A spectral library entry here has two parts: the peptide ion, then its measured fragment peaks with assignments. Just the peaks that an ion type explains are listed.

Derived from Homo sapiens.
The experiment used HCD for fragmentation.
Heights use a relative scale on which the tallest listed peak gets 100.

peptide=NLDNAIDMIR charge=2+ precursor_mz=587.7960
158.093=5 "y1-17"
175.119=28 "y1"
186.088=3 "NA internal"
200.140=100 "a2"
201.125=7 "LD-28 internal"
211.107=11 "b2-17"
228.134=24 "b2"
229.119=4 "LD internal"
230.077=5 "DN internal"
271.176=5 "y2-17"
288.203=7 "y2"
301.114=6 "DNA internal"
325.150=4 "b3-18"
326.136=4 "b3-17"
343.162=10 "b3"
414.200=2 "LDNA internal"
419.244=29 "y3"
440.179=2 "b4-17"
511.215=3 "b5-17"
517.246=3 "y4-17"
528.243=3 "b5"
534.271=26 "y4"
647.354=25 "y5"
718.393=18 "y6"
815.410=6 "y7-17"
832.435=36 "y7"
930.432=10 "y8-17"
947.462=73 "y8"
Estimated probability: 99%

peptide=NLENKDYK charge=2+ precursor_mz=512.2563
129.102=61 "y1-18"
130.086=21 "y1-17"
136.075=15 "imm Y"
147.113=35 "y1"
200.139=78 "a2"
211.107=8 "b2-17"
228.134=20 "b2"
243.147=8 "NK internal"
292.165=17 "y2-18"
293.145=7 "y2-17"
310.175=100 "y2"
357.176=9 "b3"
358.172=14 "NKD internal"
389.688=4 "y6-18^2"
407.192=4 "y3-18"
425.202=18 "y3"
455.237=7 "y7^2"
471.216=4 "b4"
487.214=12 "ENKD internal"
503.743=4 "prec-17^2"
521.236=3 "NKDY internal"
553.297=6 "y4"
582.287=5 "b5-17"
667.341=16 "y5"
696.328=8 "b6-18"
697.315=22 "b6-17"
714.340=28 "b6"
778.372=18 "y6-18"
796.381=39 "y6"
909.468=4 "y7"
Estimated probability: 99%

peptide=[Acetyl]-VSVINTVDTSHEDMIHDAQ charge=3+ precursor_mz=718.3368
110.072=37 "imm H"
114.092=37 "a1"
130.050=10 "y1-17"
142.087=21 "b1"
147.078=17 "y1"
159.114=51 "SV-28 internal"
169.098=21 "SV-18 internal"
187.109=25 "SV internal"
198.089=10 "NT-18 internal"
201.125=8 "a2"
211.109=53 "b2-18"
216.099=16 "NT internal"
228.135=16 "IN internal"
229.119=29 "b2"
253.095=51 "HD internal"
300.193=15 "a3"
310.178=100 "b3-18"
324.132=10 "HDA internal"
328.189=50 "b3"
329.185=14 "INT internal"
366.180=10 "IHD internal"
452.193=10 "y4-18"
470.203=48 "y4"
583.290=8 "y5"
714.328=8 "y6"
829.360=10 "y7"
Estimated probability: 99%

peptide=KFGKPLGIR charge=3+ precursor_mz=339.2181
120.081=11 "imm F"
143.118=2 "LG-28 internal"
158.092=3 "y1-17"
171.113=1 "LG internal"
175.119=14 "y1"
183.149=8 "PL-28 internal"
186.124=25 "GK internal"
205.097=2 "FG internal"
211.144=3 "PL internal"
231.149=6 "b4^2"
259.144=3 "b2-17"
268.166=2 "PLG internal"
271.160=2 "b5-17^2"
276.170=1 "b2"
278.184=14 "y5^2"
288.202=3 "y2"
316.164=3 "b3-17"
327.702=1 "b6-17^2"
328.198=4 "y3-17"
333.191=4 "b3"
333.542=10 "prec-17^3"
333.719=2 "y6-17^2"
342.232=5 "y6^2"
345.224=39 "y3"
370.742=3 "y7^2"
381.249=2 "PLGI internal"
430.246=1 "FGKP internal"
435.766=1 "y8-17^2"
444.275=18 "y8^2"
458.309=22 "y4"
461.290=3 "b4"
538.339=4 "y5-17"
555.361=100 "y5"
683.453=2 "y6"
740.476=5 "y7"
Estimated probability: 99%

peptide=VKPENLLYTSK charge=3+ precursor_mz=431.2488
129.103=53 "y1-18"
130.087=8 "y1-17"
136.076=22 "imm Y"
147.113=19 "y1"
199.109=12 "PE-28 internal"
200.140=3 "NL-28 internal"
216.135=14 "y2-18"
226.156=3 "KP internal"
227.103=13 "PE internal"
228.136=3 "NL internal"
228.171=5 "b2"
234.146=49 "y2"
237.124=5 "YT-28 internal"
247.109=5 "YT-18 internal"
249.161=7 "LY-28 internal"
249.632=5 "y4^2"
265.119=5 "YT internal"
276.146=4 "b5-17^2"
277.156=6 "LY internal"
317.184=4 "y3-18"
335.194=46 "y3"
341.147=32 "PEN internal"
454.230=22 "PENL internal"
498.258=100 "y4"
532.789=7 "y9^2"
551.285=16 "b5-17"
568.312=19 "b5"
596.835=7 "y10^2"
611.341=50 "y5"
664.368=12 "b6-17"
681.395=23 "b6"
724.424=5 "y6"
838.472=4 "y7"
967.514=3 "y8"
Estimated probability: 99%

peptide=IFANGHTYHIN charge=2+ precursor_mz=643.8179
110.072=27 "imm H"
120.081=48 "imm F"
133.061=17 "y1"
229.118=6 "y2-17"
233.165=100 "a2"
246.145=27 "y2"
251.151=9 "HI internal"
261.160=68 "b2"
301.130=7 "YH internal"
332.198=12 "b3"
383.205=23 "y3"
402.178=11 "HTY internal"
421.202=6 "y7^2"
478.223=11 "y8^2"
504.738=6 "y9-18^2"
505.232=11 "y9-17^2"
512.246=6 "b9-18^2"
512.740=11 "b9-17^2"
513.743=28 "y9^2"
515.262=6 "TYHI internal"
521.250=62 "b9^2"
546.268=12 "y4"
577.791=7 "b10^2"
578.766=15 "y10-17^2"
587.277=35 "y10^2"
612.330=6 "a6"
634.815=6 "prec-18^2"
635.308=17 "prec-17^2"
640.320=7 "b6"
647.316=17 "y5"
741.373=6 "b7"
784.376=13 "y6"
823.384=8 "y7-18"
841.396=24 "y7"
886.427=8 "b8-18"
887.423=9 "b8-18 iso1"
904.435=17 "b8"
938.414=10 "y8-17"
955.442=24 "y8"
1009.456=18 "y9-17"
1013.495=12 "a9"
1026.476=60 "y9"
1041.493=34 "b9"
1173.542=10 "y10"
Estimated probability: 99%